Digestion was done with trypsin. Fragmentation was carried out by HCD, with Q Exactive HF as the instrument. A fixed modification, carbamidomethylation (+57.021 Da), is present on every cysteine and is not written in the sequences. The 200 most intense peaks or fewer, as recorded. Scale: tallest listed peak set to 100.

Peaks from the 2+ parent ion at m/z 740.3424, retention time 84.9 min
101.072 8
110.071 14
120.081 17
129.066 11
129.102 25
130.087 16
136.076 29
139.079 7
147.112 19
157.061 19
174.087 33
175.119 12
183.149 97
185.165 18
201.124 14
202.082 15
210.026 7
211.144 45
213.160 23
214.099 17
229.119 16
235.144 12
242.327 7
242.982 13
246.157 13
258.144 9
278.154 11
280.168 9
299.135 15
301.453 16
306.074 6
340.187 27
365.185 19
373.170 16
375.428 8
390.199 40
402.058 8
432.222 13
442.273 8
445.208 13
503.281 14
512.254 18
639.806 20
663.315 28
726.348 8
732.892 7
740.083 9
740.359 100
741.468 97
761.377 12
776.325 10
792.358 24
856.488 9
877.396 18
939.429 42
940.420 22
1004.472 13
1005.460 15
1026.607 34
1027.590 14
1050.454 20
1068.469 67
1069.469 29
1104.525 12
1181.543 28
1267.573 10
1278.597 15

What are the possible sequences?
NSPIEFECINEK
Posterior probability: 99%
Other candidates: n/a

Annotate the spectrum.
147.112 y1, 390.199 y3, 503.281 y4, 663.315 y5, 792.358 y6, 939.429 y7, 1068.469 y8, 1181.543 y9, 1278.597 y10, 639.806 y10^2+, 202.082 b2, 299.135 b3, 129.102 y1-H2O, 130.087 y1-NH3, 258.144 y2-H2O, 373.170 y3-NH3, 1050.454 y8-H2O, 174.087 a2, 340.187 internal PIE, 776.325 internal PIEFEC, 120.081 Imm-F, 1069.469 y8 M+1

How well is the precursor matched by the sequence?
Since the calculated m/z is 740.3428, the error works out to -0.6 ppm.

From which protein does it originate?
Copine-3 (WWP1, A0A8D1GC38), residues 280 to 291; it is shared, with other genes numbering 1.